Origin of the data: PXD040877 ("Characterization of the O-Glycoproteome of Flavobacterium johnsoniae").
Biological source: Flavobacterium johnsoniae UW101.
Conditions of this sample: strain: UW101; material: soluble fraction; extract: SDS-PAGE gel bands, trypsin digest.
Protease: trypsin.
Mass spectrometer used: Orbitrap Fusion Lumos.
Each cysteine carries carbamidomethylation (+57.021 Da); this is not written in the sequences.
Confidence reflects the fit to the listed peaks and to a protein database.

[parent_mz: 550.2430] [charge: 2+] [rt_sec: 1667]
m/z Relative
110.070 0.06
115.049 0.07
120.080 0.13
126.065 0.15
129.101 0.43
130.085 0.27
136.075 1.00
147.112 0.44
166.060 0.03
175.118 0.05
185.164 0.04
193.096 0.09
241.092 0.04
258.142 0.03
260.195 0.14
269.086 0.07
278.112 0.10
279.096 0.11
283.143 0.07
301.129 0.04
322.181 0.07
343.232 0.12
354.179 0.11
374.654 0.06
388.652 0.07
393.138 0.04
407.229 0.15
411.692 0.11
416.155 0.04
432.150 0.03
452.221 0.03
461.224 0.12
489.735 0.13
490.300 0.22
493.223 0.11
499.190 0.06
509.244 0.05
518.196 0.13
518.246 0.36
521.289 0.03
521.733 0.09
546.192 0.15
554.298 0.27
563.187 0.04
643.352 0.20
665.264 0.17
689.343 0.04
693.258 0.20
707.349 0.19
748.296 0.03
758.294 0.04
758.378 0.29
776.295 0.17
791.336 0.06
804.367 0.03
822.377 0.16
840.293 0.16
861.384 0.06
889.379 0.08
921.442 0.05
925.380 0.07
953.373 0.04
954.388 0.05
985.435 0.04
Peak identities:
110.07 → imm. H
115.05 → b2
120.08 → imm. F
129.10 → y1-H2O
130.09 → y1-NH3
136.08 → imm. Y
147.11 → y1
241.09 → internal DH[+15.9949]-CO
260.20 → y2
269.09 → internal DH[+15.9949]
278.11 → b3
279.10 → internal YD
301.13 → internal H[+15.9949]F
322.18 → y5-CH4SO²⁺
343.23 → y3-CH4SO
354.18 → y5²⁺
393.14 → b4
407.23 → y3
411.69 → y6²⁺
416.16 → internal DH[+15.9949]F
432.15 → internal YDH[+15.9949]
461.22 → y7-CH4SO²⁺
489.74 → y8-CH4SO²⁺
490.30 → y4-CH4SO
493.22 → y7²⁺
518.20 → a5
518.25 → parent-CH4SO²⁺
521.73 → y8²⁺
546.19 → b5
554.30 → y4
563.19 → internal DH[+15.9949]FM[+15.9949]
643.35 → y5-CH4SO
665.26 → a6
693.26 → b6
707.35 → y5
758.38 → y6-CH4SO
776.30 → b7-CH4SO
804.37 → y6-H2O
822.38 → y6
840.29 → b7
889.38 → b8-CH4SO
921.44 → y7-CH4SO
925.38 → a8
953.37 → b8
985.44 → y7
Likeliest peptide: GGYDH[+15.9949]FM[+15.9949]LK
Estimated probability: 0.90
Monoisotopic mass: 1098.4804 Da
Precursor mass error: -8.2 ppm
Matched intensity: 87%
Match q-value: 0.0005
Protein match: Glutamine--fructose-6-phosphate aminotransferase [isomerizing] (glmS, A5FLQ7)
Measured neutral mass: 1098.471 Da
Stretches of unproven order: none